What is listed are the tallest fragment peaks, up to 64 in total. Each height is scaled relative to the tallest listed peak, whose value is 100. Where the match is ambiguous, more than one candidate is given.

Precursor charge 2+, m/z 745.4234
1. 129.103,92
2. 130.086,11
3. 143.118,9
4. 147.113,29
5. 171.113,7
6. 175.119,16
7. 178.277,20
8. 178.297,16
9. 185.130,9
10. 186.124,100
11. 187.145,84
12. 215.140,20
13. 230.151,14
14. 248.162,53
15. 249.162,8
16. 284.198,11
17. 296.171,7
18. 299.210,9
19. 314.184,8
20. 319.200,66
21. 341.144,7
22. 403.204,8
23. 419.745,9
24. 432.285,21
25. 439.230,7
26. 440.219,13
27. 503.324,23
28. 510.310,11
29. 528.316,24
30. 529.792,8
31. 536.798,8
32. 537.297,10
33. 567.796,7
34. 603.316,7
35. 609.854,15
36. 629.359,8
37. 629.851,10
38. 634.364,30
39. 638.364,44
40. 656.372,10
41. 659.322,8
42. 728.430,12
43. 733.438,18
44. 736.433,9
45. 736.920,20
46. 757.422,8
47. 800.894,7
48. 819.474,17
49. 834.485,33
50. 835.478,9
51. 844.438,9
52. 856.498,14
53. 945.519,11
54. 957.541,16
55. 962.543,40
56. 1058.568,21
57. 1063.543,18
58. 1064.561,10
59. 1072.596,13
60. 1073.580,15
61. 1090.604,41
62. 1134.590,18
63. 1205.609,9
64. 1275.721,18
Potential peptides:
* TLGKQQTVMAIATK [99%]
Mods: none
Chemical formula: C64H116N18O20S
Calculated monoisotopic mass: 1488.8334 Da
Share of listed intensity explained: 79%
Bonds covered: 12 of 13
Protein match: Piwi-like protein 1 (Piwil1, Q9JMB7)
Location: 591-604
Protein's organism: Mus musculus
Neutral mass: 1488.832 Da
Identified fragments:
129.10 y1-H2O
130.09 y1-NH3
147.11 y1
185.13 AI internal
186.12 GK internal
187.15 a2
215.14 b2
230.15 y2-H2O
248.16 y2
299.21 LGK internal
314.18 GKQ internal
319.20 y3
403.20 TVMA internal
419.75 b8-H2O(2+)
432.29 y4
503.32 y5
510.31 b5-H2O
528.32 b5
529.79 b10(2+)
536.80 y10-H2O(2+)
537.30 y10-NH3(2+)
609.85 y11(2+)
629.36 y12-H2O(2+)
629.85 y12-NH3(2+)
634.36 y6
638.36 y12(2+)
656.37 b6
733.44 y7
736.43 prec-H2O(2+)
736.92 prec-NH3(2+)
757.42 b7
834.49 y8
856.50 b8
945.52 y9-NH3
962.54 y9
1058.57 b10
1072.60 y10-H2O
1073.58 y10-NH3
1090.60 y10
1275.72 y12
Probable second peptide in the scan: GILAADESTGSIAKR, 2+, precursor 744.90. Ions: b2 171.11, y1 175.12, b3 284.20, y8 819.47, y10 1063.54, y11 1134.59

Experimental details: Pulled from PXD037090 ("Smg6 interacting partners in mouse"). Taxon: Mus musculus. The sample: material: chromatoid body from testis; genotype: control (Smg6 floxed, Ngn3-Cre negative); extract: DDX4 immunoprecipitation (chromatoid body isolation). Protease for the digest: trypsin. Tandem mass spectra were obtained on LTQ Orbitrap Elite by means of HCD fragmentation.